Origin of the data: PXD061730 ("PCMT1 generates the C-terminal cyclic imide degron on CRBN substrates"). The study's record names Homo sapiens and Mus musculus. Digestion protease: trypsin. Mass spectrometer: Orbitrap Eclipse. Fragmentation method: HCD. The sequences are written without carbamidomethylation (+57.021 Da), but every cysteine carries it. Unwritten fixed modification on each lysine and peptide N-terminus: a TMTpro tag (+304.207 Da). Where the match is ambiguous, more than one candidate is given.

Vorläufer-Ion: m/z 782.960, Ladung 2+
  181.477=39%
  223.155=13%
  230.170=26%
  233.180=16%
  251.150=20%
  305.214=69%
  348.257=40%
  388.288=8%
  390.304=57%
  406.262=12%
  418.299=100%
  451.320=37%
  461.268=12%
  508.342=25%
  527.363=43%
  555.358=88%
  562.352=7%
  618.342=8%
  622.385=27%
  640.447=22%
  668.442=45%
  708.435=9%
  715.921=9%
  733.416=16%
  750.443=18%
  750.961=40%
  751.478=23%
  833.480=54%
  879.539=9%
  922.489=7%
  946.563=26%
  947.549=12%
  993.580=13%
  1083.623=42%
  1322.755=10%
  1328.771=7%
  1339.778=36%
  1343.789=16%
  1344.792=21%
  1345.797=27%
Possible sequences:
* IHLM[+15.9949]QNGK [99%]
Modified residues: oxidation on M4
Molecular formula: C56[13C]14H119N15[15N]4O18S
Explained intensity: 71%
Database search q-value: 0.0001
Measured neutral mass: 1563.905 Da
Residues the ladder does not order: none
Identified fragments:
- b1, 418.30
- b2, 555.36
- tag ion, 305.21
- a1, 390.30
- y5-CH4SO, 833.48
- b3, 668.44
- a2, 527.36
- y7-CH4SO, 1083.62
- prec-CH4SO^2, 750.96
- y1, 451.32
- y3, 622.39
- y6-CH4SO, 946.56
- y2, 508.34
- b4-CH4SO, 751.48
- a3, 640.45
- int. HL, 251.15
- y4, 750.44
- y4-NH3, 733.42
- int. HL-CO, 223.16
- b6-CH4SO, 993.58
- b5-CH4SO, 879.54